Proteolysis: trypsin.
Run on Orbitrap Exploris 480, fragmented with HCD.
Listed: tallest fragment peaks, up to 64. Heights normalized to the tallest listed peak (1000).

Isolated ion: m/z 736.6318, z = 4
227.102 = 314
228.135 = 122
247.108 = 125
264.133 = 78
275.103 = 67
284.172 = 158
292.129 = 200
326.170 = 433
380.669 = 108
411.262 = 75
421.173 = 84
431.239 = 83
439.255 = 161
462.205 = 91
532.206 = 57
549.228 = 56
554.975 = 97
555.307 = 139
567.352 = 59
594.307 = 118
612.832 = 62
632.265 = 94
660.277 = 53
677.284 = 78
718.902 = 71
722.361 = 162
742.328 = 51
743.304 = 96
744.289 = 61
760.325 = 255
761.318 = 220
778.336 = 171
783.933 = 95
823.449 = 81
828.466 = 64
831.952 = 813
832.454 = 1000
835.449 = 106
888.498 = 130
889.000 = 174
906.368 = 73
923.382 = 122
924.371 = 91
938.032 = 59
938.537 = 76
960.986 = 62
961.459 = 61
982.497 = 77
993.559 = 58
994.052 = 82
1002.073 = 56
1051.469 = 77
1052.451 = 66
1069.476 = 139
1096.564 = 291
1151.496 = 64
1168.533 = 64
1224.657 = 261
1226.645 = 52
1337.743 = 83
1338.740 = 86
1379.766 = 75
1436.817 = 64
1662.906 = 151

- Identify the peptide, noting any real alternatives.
  QYEQQTYQVIPEVIKNFIQYFHK
Match confidence: 99%

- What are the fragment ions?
  227.10 [internal PE], 228.14 [internal QV], 264.13 [a2+], 275.10 [b2-NH3+], 284.17 [y2+], 292.13 [b2+], 326.17 [internal PEV], 421.17 [b3+], 431.24 [y3+], 439.26 [internal VIPE], 532.21 [b4-NH3+], 549.23 [b4+], 554.98 [y13+++], 555.31 [y13+++ iso1], 567.35 [internal PEVIK], 594.31 [y4+], 612.83 [y9++], 677.28 [b5+], 718.90 [y11++], 722.36 [y5+], 760.33 [b6-H2O+], 761.32 [b6-NH3+], 778.34 [b6+], 823.45 [y13-NH3++], 831.95 [y13++], 832.45 [y13++ iso1], 835.45 [y6+], 888.50 [y14++], 889.00 [y14++ iso1], 923.38 [b7-H2O+], 924.37 [b7-NH3+], 938.03 [y15++], 938.54 [y15++ iso1], 982.50 [y7+], 993.56 [y16-NH3++], 994.05 [y16-NH3++ iso1], 1002.07 [y16++], 1051.47 [b8-H2O+], 1052.45 [b8-NH3+], 1069.48 [b8+], 1096.56 [y8+], 1151.50 [b9-NH3+], 1168.53 [b9+], 1224.66 [y9+], 1337.74 [y10+], 1338.74 [y10+ iso1], 1436.82 [y11+], 1662.91 [y13+]

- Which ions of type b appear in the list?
  b2, b3, b4, b5, b6, b8 and b9.